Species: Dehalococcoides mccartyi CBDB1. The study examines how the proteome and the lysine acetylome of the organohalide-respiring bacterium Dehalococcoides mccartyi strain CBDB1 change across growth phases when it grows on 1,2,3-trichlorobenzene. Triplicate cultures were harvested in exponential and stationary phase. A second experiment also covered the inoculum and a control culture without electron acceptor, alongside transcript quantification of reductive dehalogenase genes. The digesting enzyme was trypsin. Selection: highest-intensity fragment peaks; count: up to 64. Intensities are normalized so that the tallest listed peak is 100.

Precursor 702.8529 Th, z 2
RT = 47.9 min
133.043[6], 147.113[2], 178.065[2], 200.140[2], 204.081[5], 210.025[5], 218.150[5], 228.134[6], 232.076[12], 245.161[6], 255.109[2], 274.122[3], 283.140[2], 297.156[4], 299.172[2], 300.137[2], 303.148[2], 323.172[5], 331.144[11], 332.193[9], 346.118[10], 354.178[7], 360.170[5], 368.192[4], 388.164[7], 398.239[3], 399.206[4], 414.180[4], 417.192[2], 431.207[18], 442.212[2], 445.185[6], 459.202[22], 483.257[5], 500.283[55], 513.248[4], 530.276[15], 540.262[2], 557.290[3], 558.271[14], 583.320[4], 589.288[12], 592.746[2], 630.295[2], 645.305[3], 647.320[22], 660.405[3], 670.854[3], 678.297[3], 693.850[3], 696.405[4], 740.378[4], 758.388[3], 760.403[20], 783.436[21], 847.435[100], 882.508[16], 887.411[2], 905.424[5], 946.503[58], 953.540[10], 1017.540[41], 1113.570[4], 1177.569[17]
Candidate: GGIC(cam)AVSLM(ox)PANAK - 0.50; GGIC(cam)AVSIM(ox)PANAK - 0.50
Interpreted peaks (best match):
133.043	immonium C(cam)
147.113	y1
200.140	a3
204.081	int. C(cam)A-28
218.150	y2
228.134	b3
232.076	int. C(cam)A
274.122	int. IC(cam)
283.140	int. PAN
331.144	int. GIC(cam)
332.193	y3
354.178	int. PANA
360.170	a4
388.164	b4
431.207	a5
459.202	b5
483.257	y5-17
500.283	y5
530.276	a6
540.262	b6-18
557.290	y11-64^2
558.271	b6
583.320	y6-64
589.288	y11^2
630.295	y6-17
645.305	b7
647.320	y6
670.854	precursor-64^2
693.850	precursor-18^2
696.405	y7-64
740.378	b8-18
758.388	b8
760.403	y7
783.436	y8-64
847.435	y8
882.508	y9-64
887.411	b9-18
905.424	b9
946.503	y9
953.540	y10-64
1017.540	y10
1113.570	y11-64
1177.569	y11